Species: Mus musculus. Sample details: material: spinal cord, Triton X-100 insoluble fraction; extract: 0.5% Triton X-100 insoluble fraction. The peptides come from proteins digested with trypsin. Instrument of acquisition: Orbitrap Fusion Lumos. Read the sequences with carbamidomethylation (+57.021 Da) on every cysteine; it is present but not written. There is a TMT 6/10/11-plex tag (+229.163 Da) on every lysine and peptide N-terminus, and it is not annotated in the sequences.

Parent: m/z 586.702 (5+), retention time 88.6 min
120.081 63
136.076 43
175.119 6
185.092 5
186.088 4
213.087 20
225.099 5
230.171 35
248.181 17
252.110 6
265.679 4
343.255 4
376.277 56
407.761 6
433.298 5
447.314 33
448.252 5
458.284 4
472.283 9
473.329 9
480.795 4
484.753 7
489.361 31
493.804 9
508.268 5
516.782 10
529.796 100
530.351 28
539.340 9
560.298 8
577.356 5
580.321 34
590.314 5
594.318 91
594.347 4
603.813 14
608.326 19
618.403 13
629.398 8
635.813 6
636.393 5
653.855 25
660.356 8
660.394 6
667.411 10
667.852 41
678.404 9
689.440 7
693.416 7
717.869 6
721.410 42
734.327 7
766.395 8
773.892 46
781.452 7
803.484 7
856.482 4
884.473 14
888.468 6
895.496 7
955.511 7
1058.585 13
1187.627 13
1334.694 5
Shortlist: {"LRFPAEDEFPDLSSHNNHM[Oxidation]AK": 0.99}
Modified residues: oxidation on M19 | Monoisotopic mass: 2928.4594 Da | Explained intensity: 60% | Bonds covered: 11 of 20 | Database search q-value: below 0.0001 | Protein match: Creatine kinase B-type (Ckb, Q04447) | Position in protein: 12-32 | Taxon: Mus musculus | Precursor neutral mass: 2928.474 Da | Order taken from the database: R2-A5, P10-D11, S13-H18
Explained peaks: F immonium at 120.081, int. PD-28 at 185.092, int. PD at 213.087, int. SH at 225.099, intact tag at 230.171, int. HN at 252.110, b1 at 343.255, y1 at 376.277, b5^2 at 407.761, y2 at 447.314, b6^2 at 472.283, b7^2 at 529.796, y3-64 at 530.351, b8^2 at 594.318, y3 at 594.347, y9-64^2 at 603.813, b3-17 at 629.398, y9^2 at 635.813, y4-64 at 667.411, b9^2 at 667.852, b11^2 at 773.892, y5-64 at 781.452, y6-64 at 895.496, b7 at 1058.585, b8 at 1187.627, b9 at 1334.694